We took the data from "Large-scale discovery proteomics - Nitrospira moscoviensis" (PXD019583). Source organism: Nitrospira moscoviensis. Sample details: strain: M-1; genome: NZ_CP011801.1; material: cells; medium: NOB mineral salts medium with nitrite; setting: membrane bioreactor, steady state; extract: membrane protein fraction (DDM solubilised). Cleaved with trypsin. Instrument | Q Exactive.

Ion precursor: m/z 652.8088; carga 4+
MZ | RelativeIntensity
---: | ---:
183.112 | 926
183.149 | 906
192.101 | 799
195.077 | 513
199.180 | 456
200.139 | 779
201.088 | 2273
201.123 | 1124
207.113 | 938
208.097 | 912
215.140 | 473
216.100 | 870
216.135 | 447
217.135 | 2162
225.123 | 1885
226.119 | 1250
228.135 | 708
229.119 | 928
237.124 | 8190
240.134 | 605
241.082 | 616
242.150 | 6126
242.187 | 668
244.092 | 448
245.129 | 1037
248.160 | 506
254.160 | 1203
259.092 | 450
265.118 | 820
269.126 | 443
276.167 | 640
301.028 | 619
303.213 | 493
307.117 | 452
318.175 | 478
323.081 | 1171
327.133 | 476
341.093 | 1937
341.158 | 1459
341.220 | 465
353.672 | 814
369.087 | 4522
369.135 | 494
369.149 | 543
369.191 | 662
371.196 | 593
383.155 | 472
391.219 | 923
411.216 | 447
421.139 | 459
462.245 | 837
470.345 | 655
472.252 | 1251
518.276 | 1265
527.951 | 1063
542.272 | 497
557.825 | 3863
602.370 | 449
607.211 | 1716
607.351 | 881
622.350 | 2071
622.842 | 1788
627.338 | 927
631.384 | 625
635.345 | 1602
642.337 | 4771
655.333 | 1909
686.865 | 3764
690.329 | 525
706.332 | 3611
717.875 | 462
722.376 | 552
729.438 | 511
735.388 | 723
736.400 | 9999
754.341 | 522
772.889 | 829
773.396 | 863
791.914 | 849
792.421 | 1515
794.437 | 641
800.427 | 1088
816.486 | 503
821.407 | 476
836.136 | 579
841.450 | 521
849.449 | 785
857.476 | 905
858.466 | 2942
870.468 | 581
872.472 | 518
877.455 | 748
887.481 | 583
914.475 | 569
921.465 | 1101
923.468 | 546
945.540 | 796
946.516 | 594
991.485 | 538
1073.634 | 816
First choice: TYPRHPFWEETNESKPM(ox)WTR
Posterior probability: 90%
Chemical formula: C118H166N32O34S
Calculated mass: 2607.1965 Da
Residues whose order the peaks leave open: T1-Y2, P3-R4, P6-E13, S14-K15, P16-M17, T19-R20
Interpreted peaks:
a(2): 237.124
b(2): 265.118
y(2): 276.167
y(5)++: 353.672
y(3): 462.245
b(4): 518.276
a(5): 627.338
y(5)-CH4SO: 642.337
b(5): 655.333
y(5): 706.332
y(7): 921.465